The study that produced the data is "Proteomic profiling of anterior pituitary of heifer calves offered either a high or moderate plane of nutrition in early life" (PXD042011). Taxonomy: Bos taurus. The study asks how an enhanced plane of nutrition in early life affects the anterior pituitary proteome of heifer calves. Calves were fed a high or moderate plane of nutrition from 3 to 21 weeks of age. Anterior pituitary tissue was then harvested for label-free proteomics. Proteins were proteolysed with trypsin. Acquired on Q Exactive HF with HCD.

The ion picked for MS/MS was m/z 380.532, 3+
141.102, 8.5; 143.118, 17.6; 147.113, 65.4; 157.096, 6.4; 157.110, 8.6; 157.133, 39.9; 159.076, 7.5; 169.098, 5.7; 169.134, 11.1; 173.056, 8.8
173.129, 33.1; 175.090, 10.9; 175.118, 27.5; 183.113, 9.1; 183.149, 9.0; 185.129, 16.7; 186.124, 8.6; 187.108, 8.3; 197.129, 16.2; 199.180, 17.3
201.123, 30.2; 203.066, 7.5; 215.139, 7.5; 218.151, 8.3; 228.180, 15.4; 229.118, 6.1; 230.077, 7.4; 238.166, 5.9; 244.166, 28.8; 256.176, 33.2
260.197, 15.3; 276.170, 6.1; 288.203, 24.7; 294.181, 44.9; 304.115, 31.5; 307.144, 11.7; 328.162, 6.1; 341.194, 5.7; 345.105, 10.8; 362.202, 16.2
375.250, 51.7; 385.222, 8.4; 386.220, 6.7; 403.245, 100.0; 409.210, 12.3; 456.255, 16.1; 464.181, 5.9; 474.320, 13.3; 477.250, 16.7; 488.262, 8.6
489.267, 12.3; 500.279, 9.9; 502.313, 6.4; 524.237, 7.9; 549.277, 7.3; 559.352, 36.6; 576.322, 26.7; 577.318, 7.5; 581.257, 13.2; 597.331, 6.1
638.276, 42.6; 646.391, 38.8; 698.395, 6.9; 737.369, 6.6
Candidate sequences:
#1 RVFVGGDDFK	99%
Chemical formula: C52H78N14O15 | Matched intensity: 39% | Cleavages seen: 8 of 9 | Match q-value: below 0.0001 | Protein: Inositol-3-phosphate synthase 1 (ISYNA1, Q2NL29) | Position in protein: 296-305 | Protein's organism: Bos taurus | Residues whose order the peaks leave open: R1-V2
Peaks accounted for: 403.245 = b3+; 147.113 = y1+; 375.250 = a3+; 294.181 = y2+; 638.276 = y6+; 256.176 = b2+; 228.180 = a2+; 474.320 = a4+; 581.257 = y5+; 409.210 = y3+; 345.105 = int. GGDD; 524.237 = y4+; 230.077 = int. GGD; 386.220 = b3-NH3+; 502.313 = b4+; 276.170 = y2-H2O+; 238.166 = b2-H2O+